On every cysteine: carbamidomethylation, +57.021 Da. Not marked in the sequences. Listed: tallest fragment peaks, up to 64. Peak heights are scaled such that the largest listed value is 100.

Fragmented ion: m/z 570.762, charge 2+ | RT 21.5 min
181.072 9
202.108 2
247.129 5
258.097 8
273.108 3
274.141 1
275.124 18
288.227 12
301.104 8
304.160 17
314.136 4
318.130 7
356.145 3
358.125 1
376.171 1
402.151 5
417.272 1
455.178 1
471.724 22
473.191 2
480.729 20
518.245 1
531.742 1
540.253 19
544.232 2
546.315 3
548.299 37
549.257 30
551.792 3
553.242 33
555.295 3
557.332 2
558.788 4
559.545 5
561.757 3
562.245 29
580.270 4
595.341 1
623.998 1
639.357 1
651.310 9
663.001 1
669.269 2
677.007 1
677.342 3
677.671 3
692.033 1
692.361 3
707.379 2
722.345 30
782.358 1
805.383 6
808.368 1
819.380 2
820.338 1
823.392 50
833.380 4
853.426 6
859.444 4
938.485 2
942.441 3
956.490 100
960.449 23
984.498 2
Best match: (carb)-HHTAAFEER
Match confidence: confident, 99%
Formula: C48H69N17O16
Calculated mass: 1139.5108 Da
Cleavages seen: 6 of 8
Protein match: Plectin (PLEC, Q15149)
Residues: 434-442
Organism: Homo sapiens
Order not shown by the fragments: F6-E7, E8-R9
Ion assignments:
y7+	823.39
y6+	722.35
precursor-NH3++	562.25
y8+	960.45
y8-H2O++	471.72
y8++	480.73
y2+	304.16
y5+	651.31
b1+	181.07
b2+	318.13
y7-H2O+	805.38
y4+	580.27
precursor-H2O++	561.76
y8-H2O+	942.44

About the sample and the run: Biological source: Homo sapiens. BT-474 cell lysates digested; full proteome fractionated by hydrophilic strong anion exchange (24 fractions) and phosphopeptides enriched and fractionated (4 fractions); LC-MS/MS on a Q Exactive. Sample details: strain: BT-474; material: cultured breast cancer cells; extract: full proteome, hydrophilic strong anion exchange fractionation; fraction: 11. The proteins had been digested by trypsin. Fragmentation mode: HCD.